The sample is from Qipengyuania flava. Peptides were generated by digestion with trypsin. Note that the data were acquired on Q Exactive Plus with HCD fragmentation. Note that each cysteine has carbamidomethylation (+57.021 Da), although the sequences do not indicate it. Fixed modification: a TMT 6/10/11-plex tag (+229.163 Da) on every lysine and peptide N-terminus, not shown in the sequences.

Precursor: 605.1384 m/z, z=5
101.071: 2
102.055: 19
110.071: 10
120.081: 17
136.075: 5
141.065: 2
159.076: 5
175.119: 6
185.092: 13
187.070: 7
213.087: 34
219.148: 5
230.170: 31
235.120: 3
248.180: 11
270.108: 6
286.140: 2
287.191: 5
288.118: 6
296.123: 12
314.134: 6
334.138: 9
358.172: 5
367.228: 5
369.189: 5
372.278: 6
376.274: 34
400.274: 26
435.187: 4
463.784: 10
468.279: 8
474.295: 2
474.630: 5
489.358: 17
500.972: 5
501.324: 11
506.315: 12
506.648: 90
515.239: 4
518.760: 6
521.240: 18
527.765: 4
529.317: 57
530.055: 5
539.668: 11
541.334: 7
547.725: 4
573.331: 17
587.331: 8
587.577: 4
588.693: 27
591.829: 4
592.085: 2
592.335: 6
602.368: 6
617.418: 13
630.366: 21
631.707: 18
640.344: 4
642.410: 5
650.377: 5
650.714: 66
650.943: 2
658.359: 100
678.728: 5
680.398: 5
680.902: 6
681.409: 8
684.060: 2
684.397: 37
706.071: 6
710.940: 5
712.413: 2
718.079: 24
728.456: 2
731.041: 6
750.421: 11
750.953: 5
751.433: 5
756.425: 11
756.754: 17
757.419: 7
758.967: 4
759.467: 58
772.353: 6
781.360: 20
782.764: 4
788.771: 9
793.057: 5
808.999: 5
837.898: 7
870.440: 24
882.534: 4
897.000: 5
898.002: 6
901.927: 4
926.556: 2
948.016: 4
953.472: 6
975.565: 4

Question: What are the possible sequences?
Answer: GLEEPDTTGEFVPHKPARPEK
Estimated confidence: 99%

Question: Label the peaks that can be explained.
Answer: immonium E (102.055), immonium H (110.071), immonium F (120.081), internal TG-18 (141.065), internal TG (159.076), internal PD-28 (185.092), internal GE (187.070), internal PD (213.087), intact tag (230.170), internal PH (235.120), internal TGE-18 (270.108), b1 (287.191), internal TGE (288.118), internal PDT-18 (296.123), internal PDT (314.134), internal GEF (334.138), a2 (372.278), y1 (376.274), b2 (400.274), internal TGEF (435.187), y6^2+ (463.784), y8^3+ (474.295), a3 (501.324), y9^3+ (506.648), b3 (529.317), y10^3+ (539.668), y11^3+ (588.693), y3 (602.368), a4 (630.366), y12^3+ (631.707), b4-18 (640.344), y7^2+ (642.410), y13^3+ (650.714), b4 (658.359), y14^3+ (684.397), y8^2+ (710.940), y15^3+ (718.079), y9-17^2+ (750.953), y16^3+ (756.425), y16^3+ iso1 (756.754), y9^2+ (759.467), y17^3+ (788.771), y10^2+ (808.999), b6 (870.440), y11^2+ (882.534), y6 (926.556), b7-18 (953.472), y13^2+ (975.565)